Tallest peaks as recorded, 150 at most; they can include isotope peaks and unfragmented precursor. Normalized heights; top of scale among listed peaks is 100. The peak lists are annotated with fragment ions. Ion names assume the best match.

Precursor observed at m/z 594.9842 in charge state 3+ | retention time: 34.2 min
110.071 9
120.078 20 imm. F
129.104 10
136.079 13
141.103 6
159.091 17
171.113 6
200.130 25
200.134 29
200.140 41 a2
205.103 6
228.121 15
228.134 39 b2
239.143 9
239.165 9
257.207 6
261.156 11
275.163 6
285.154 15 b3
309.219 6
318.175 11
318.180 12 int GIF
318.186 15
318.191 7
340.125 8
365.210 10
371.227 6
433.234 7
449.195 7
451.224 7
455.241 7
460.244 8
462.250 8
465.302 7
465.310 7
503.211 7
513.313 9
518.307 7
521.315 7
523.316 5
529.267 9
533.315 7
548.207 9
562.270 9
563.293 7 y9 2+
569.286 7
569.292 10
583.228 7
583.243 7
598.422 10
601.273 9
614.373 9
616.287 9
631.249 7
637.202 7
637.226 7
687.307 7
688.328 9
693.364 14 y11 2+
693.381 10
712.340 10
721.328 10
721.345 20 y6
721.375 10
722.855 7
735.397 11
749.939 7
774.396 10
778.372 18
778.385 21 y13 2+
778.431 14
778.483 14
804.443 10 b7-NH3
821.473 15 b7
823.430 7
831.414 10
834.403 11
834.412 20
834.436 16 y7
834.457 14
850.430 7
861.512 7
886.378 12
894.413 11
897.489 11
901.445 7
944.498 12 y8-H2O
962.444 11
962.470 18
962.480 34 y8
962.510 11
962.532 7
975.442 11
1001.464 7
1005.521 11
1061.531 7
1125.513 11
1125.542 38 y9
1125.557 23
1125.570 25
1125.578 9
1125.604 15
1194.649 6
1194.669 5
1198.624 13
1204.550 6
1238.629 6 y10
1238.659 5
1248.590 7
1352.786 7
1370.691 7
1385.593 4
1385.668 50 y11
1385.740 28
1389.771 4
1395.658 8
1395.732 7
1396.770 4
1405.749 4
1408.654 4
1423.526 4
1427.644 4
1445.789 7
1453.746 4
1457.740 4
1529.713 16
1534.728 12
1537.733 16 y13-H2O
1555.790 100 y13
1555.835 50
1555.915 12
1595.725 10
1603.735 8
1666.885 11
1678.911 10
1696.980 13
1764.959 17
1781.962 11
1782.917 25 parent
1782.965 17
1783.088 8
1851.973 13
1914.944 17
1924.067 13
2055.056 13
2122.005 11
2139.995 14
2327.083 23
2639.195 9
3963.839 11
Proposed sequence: NLGIFIYQLCNNRKS
Estimated confidence: confident
Share of listed intensity explained: 28% | Cleavages seen: 8 of 14 | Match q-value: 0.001 | From protein: Integral membrane protein 2A (ITM2A, O43736) | Species: Homo sapiens | Observed mass: 1781.931 Da

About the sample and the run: Material from Homo sapiens was analysed. These peptides were analyzed without prior protease digestion. Spectra were acquired on TripleTOF 5600.